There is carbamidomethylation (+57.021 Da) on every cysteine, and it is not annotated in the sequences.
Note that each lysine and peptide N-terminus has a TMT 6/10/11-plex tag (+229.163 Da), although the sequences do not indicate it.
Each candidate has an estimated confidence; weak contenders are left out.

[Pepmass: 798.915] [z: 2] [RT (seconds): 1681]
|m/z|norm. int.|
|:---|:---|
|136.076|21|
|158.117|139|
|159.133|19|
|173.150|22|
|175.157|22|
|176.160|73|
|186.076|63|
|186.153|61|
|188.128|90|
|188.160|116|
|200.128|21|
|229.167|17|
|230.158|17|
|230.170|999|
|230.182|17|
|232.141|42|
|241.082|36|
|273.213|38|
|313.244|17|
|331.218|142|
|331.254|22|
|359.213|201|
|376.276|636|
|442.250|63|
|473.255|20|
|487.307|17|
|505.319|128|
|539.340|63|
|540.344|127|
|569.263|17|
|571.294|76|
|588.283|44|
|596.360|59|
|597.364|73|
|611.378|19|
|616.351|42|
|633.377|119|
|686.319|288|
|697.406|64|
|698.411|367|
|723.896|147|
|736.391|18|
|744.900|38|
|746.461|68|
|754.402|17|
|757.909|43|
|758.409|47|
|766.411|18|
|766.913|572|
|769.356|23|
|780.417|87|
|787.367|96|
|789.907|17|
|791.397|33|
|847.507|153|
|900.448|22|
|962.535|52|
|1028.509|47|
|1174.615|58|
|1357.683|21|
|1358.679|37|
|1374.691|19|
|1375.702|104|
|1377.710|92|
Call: EM[+15.9949]EDTIQEK (prob. 0.99)
Modifications: oxidation on M2 | Molecular formula: C61[13C]8H115N13[15N]2O25S | From protein: Dystonin (Dst, Q91ZU6) | Protein positions: 4286-4294 | Taxon: Mus musculus | Order not shown by the fragments: M2-E3
Marked peaks: 230.170 tag ion; 331.218 a1; 359.213 b1; 376.276 y1; 442.250 b2-CH4SO; 473.255 y6-NH3²⁺; 487.307 y2-H2O; 505.319 y2; 571.294 b3-CH4SO; 616.351 y3-NH3; 633.377 y3; 686.319 b4-CH4SO; 746.461 y4; 766.913 prec-CH4SO²⁺; 787.367 b5-CH4SO; 789.907 prec-H2O²⁺; 847.507 y5; 900.448 b6-CH4SO; 962.535 y6; 1028.509 b7-CH4SO; 1174.615 y8-CH4SO

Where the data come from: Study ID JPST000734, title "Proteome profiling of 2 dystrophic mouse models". Origin (species): Mus musculus. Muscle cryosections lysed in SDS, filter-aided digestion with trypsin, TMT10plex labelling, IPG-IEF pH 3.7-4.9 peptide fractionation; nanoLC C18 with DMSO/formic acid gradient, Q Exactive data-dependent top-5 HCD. Recorded for this sample: strain: C57BL/6 background; material: tibialis anterior muscle; health: mixed: healthy and Duchenne muscular dystrophy models; time: 16 weeks of age; multiplexed genotypes: wild type, mdx, mdx52 (3 mice each); fraction: IEF fraction 17. Enzyme used for proteolysis: trypsin. Fragmentation was carried out by HCD, with Q Exactive as the instrument.